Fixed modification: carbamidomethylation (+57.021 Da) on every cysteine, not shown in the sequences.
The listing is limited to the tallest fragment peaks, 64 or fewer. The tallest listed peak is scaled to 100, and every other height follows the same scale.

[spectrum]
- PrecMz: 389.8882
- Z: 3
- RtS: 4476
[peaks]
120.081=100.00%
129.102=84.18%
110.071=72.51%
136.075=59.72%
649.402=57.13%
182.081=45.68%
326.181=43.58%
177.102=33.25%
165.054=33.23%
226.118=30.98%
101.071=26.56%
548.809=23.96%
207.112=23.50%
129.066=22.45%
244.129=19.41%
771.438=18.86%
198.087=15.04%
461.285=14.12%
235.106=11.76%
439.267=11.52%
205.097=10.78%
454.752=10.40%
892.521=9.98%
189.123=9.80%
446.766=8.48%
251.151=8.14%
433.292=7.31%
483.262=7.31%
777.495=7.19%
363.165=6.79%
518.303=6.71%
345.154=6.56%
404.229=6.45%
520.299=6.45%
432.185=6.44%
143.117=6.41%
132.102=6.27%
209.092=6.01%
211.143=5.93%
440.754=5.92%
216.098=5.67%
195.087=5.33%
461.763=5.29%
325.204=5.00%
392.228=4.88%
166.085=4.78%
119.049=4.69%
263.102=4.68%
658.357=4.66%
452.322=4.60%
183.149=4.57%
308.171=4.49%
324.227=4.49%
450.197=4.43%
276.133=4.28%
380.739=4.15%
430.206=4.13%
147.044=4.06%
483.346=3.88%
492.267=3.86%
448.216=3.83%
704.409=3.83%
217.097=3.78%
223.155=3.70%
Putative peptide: AGFDKPILHGL - 99%
Chemical formula: C55H86N14O14
Calculated monoisotopic mass: 1166.6448 Da
Error: -1.7 ppm
Explained intensity: 56%
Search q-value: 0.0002
Organism: Homo sapiens
Precursor neutral mass: 1166.643 Da
Order not fixed by the main ion series: P6-I7
Peak identities:
- 101.07: a2
- 110.07: immonium H
- 120.08: immonium F
- 129.07: b2
- 132.10: y1
- 177.10: internal-GF-CO
- 183.15: internal-PI-CO
- 189.12: y2
- 195.09: internal-HG
- 205.10: internal-GF
- 211.14: internal-PI
- 223.16: internal-LH-CO
- 235.11: internal-FD-CO
- 244.13: internal-DK
- 251.15: internal-LH
- 263.10: internal-FD
- 276.13: b3
- 308.17: y3-H2O
- 324.23: internal-PIL
- 325.20: y6++
- 326.18: y3
- 380.74: y7-NH3++
- 439.27: y4
- 446.77: y8++
- 448.22: internal-GFDK
- 452.32: internal-KPIL
- 461.29: internal-PILH
- 518.30: internal-PILHG
- 520.30: y9++
- 548.81: y10++
- 649.40: y6
- 777.50: y7
- 892.52: y8

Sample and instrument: Organism(s): Homo sapiens. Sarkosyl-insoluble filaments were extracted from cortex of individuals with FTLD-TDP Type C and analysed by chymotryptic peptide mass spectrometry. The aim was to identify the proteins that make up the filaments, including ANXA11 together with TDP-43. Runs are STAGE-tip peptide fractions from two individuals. Sarkosyl-insoluble filaments, HFIP disassembly, urea, reduction/alkylation, chymotrypsin digestion, STAGE-tip fractionation (5-60% MeCN), nanoLC C18, Q Exactive Plus, DDA top15. The sample: material: prefrontal cortex, sarkosyl-insoluble filament extract; clinical group: FTLD-TDP type C; extract: sarkosyl-insoluble, chymotrypsin digest; fraction: 4. Proteins were digested with chymotrypsin. Fragmentation by HCD; spectra measured on Q Exactive Plus.